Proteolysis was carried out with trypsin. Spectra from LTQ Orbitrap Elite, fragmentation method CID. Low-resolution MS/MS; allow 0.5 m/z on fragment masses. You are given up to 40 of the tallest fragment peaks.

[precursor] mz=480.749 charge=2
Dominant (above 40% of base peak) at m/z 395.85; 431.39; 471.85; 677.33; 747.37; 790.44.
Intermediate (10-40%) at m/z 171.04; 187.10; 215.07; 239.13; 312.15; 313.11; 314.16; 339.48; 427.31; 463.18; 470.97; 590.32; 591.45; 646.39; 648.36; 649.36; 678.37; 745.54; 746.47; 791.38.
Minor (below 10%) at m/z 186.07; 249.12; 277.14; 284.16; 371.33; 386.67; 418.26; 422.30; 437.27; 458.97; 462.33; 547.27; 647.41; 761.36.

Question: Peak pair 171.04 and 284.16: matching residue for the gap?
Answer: The residue mass of leucine or isoleucine (L/I) is 113.08, which matches the gap of 113.12.

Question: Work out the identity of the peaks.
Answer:
312.15: y2 +HR
427.31: y3 +D
590.32: y4 +Y
677.33: y5 +S
339.48: y5²⁺
790.44: y6 +L
395.85: y6²⁺
431.39: y7²⁺ +A
171.04: b2 +VA
284.16: b3 +L
371.33: b4 +S
649.36: b6 +YD
386.67: y6-H2O²⁺
422.30: y7-H2O²⁺
471.85: precursor-H2O²⁺
591.45: y4+i
678.37: y5+i
791.38: y6+i

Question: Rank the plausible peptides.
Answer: VALSYDHR, probability 0.99